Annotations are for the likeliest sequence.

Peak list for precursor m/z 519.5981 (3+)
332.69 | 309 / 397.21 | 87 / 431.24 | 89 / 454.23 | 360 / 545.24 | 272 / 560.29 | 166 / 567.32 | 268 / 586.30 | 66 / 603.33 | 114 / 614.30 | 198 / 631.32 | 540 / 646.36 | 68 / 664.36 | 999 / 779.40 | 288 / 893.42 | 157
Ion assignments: 397.21 = y3, 454.23 = y4, 567.32 = y5, 664.36 = y6, 332.69 = y6 2+, 779.40 = y7, 560.29 = b5, 631.32 = b6, 893.42 = b8, 646.36 = y6-H2O, 614.30 = b6-NH3, 603.33 = a6, 545.24 = internal-PGGAFD
Call: (cam)-KYPGGAFDPLGYSK, tentative, 50%; K(cam)YPGGAFDPLGYSK, doubtful, 25%
Measured neutral mass: 1555.772 Da

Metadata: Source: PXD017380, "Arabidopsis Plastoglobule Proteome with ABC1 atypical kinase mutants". The sample was obtained from Arabidopsis thaliana. Recorded for this sample: strain: Col-0; time: 2.5 weeks growth; medium: soil, 16 hour photoperiod. Digestion of the proteins employed trypsin. Which instrument? Q Exactive.